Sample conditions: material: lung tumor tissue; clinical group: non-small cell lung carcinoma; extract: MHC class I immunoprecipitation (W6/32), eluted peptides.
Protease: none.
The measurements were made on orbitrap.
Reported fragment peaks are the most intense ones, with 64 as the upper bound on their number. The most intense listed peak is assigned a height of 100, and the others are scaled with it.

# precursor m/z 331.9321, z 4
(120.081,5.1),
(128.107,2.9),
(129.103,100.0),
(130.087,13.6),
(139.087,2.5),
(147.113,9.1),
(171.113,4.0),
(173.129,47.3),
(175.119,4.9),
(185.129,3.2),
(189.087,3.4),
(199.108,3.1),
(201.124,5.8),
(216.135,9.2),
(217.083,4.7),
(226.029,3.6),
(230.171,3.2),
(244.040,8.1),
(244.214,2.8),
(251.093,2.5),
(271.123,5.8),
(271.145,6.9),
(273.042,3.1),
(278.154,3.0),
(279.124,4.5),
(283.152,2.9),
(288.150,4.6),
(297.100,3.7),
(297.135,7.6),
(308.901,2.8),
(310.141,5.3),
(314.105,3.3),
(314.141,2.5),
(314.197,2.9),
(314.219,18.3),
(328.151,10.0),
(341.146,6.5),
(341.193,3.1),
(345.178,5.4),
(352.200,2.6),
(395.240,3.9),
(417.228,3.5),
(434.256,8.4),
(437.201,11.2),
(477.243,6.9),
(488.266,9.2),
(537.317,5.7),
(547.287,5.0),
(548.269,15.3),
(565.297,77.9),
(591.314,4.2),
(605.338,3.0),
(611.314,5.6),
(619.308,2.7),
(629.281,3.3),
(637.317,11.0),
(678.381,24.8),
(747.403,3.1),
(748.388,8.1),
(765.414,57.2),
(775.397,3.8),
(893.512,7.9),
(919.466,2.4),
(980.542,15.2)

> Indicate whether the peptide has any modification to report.
The answer is no.

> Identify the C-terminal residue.
The residue is lysine (K).

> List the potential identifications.
KTDSKSIMRMK
Est. probability: 0.99

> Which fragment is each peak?
147.113 = y1+ +K | 278.154 = y2+ +M | 434.256 = y3+ +R | 565.297 = y4+ +M | 283.152 = y4++ | 678.381 = y5+ +I | 765.414 = y6+ +S | 893.512 = y7+ +K | 980.542 = y8+ +S | 345.178 = b3+ +KTD | 129.103 = y1-H2O+ | 130.087 = y1-NH3+ | 417.228 = y3-NH3+ | 547.287 = y4-H2O+ | 548.269 = y4-NH3+ | 747.403 = y6-H2O+ | 748.388 = y6-NH3+ | 328.151 = b3-NH3+ | 173.129 = internal-SI-CO | 189.087 = internal-TD-CO | 201.124 = internal-SI | 216.135 = internal-SK | 217.083 = internal-TD | 288.150 = internal-MR | 488.266 = internal-SIMR

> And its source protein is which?
A-kinase anchor protein 13 (AKAP13, Q12802), residues 2207 to 2217.